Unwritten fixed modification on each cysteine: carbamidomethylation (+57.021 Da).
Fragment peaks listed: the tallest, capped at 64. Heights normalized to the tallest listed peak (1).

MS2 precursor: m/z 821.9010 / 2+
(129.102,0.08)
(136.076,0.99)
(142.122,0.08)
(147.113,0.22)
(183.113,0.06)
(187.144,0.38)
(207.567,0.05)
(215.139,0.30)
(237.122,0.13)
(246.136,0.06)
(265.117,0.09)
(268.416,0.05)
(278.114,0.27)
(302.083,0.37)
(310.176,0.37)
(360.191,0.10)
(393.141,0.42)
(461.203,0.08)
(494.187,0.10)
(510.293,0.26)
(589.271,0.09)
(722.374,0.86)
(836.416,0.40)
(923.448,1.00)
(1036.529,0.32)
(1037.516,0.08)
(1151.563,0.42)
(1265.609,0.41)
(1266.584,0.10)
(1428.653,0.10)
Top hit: LTYNDLSNPDSLYK [near certain]
Modifications: none; Calculated monoisotopic mass: 1641.7886 Da; Intensity explained: 89%; Species: Liquorilactobacillus hordei; Measured neutral mass: 1641.787 Da; Stretches of unproven order: L1-T2, P9-D10, S11-L12
Peak labels:
- y8, 923.448
- imm. Y, 136.076
- y6, 722.374
- internal-YND, 393.141
- y10, 1151.563
- y11, 1265.609
- y7, 836.416
- a2, 187.144
- y2, 310.176
- y9, 1036.529
- b2, 215.139
- internal-YN, 278.114
- y4, 510.293
- y1, 147.113
- internal-TY-CO, 237.122
- internal-TYND, 494.187
- y12, 1428.653
- b3-H2O, 360.191
- internal-TY, 265.117
- b5-H2O, 589.271
- y1-H2O, 129.102

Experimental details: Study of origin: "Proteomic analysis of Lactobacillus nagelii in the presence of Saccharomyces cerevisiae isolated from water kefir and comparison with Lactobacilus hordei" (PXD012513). The sample: organism: Liquorilactobacillus hordei; strain: TMW 1.1822; material: whole culture cells; treatment: none (single culture); time: 10 hour; medium: water kefir medium. Protease used: trypsin. Spectra from Q Exactive HF, fragmentation method HCD.